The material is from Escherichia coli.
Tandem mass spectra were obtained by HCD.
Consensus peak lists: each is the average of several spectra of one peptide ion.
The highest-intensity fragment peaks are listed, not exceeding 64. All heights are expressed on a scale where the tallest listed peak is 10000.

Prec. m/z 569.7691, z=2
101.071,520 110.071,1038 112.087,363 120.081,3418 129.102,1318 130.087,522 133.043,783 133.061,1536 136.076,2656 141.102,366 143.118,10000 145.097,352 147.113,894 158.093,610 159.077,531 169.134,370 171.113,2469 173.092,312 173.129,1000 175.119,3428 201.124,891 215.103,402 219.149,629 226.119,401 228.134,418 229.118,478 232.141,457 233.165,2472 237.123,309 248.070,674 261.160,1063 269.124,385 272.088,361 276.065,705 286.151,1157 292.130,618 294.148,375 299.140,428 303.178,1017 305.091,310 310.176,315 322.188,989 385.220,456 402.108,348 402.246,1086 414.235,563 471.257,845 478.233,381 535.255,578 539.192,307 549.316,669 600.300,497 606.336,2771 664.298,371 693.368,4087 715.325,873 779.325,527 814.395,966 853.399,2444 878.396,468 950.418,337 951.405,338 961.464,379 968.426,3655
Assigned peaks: 175.119 [y1 +R], 303.178 [y2 +Q], 402.246 [y3 +V], 549.316 [y4 +F], 606.336 [y5 +G], 693.368 [y6 +S], 853.399 [y7 +C(+57.02)], 968.426 [y8 +D], 171.113 [b2 +GI], 158.093 [y1-17], 385.220 [y3-17], 950.418 [y8-18], 951.405 [y8-17], 143.118 [a2], 201.124 [internal-ID-28], 228.134 [internal-VQ], 229.118 [internal-ID], 248.070 [internal-C(+57.02)S], 276.065 [internal-DC(+57.02)], 292.130 [internal-SGF], 305.091 [internal-C(+57.02)SG], 101.071 [imm. Q], 112.087 [imm. R-17], 120.081 [imm. F], 133.043 [imm. C(cam)]
Interpretation: GIDC(+57.02)SGFVQR (99%)
Mods: carbamidomethylation on C4
Monoisotopic mass: 1137.5237 Da
Matched intensity: 61%
Taxon: Escherichia coli
Order not fixed by the main ion series: G1-I2